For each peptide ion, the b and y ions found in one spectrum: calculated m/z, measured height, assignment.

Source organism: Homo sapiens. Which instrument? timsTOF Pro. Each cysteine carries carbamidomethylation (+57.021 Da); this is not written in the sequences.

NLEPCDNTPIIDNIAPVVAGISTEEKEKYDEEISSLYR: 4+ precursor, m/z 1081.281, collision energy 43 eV
357.177;100 b3+
1174.069;45 y20++
228.134;39 b2+
538.298;39 y4+
1110.039;38 y18++
944.378;36 b8+
1154.515;34 b10+
1223.603;34 y21++
1267.599;32 b11+
1659.822;32 y13+
1321.663;31 y23++
1382.626;28 b12+
996.500;27 y8+
1138.550;27 y19++
1528.259;23 y27++
843.330;19 b7+
1053.497;18 y17++
729.287;17 b6+
1680.790;15 b15+
1274.590;9 y10+
1357.182;8 y24++

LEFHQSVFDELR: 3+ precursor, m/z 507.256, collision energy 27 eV
679.341;100 y5+
532.273;72 y4+
865.441;53 y7+
565.783;39 y9++
417.246;35 y3+
841.420;30 b7+
742.352;27 b6+
328.164;25 b5++
639.317;25 y10++
1130.559;25 y9+
527.261;23 b4+
243.134;22 b2+
288.203;14 y2+
371.680;13 b6++
655.320;13 b5+
993.500;13 y8+
778.409;12 y6+

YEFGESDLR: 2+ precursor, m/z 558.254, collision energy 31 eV
823.394;100 y7+
676.326;82 y6+
288.203;46 y2+
440.182;40 b3+
952.437;28 y8+
293.113;28 b2+
619.305;24 y5+
490.262;22 y4+
403.230;20 y3+

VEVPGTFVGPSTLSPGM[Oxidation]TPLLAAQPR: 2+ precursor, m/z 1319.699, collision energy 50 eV
471.267;100 y4+
272.172;64 y2+
865.525;61 y8+
829.445;60 b8+
655.389;58 y6+
730.377;58 b7+
1267.683;55 y12+
1171.599;54 b12+
1371.715;52 b14+
583.309;51 b6+
886.467;46 b9+
400.230;42 y3+
542.305;42 y5+
966.573;25 y9+
1284.683;13 b13+

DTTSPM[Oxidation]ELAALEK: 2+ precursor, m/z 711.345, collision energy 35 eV
460.277;100 y4+
531.314;98 y5+
389.239;94 y3+
644.398;88 y6+
1205.608;74 y11+
920.476;73 y8+
318.130;63 b3+
1033.451;63 b10+
276.155;61 y2+
1017.529;61 y9+
405.162;51 b4+
773.440;49 y7+
1104.561;45 y10+
778.292;43 b7+
891.376;38 b8+
1146.535;15 b11+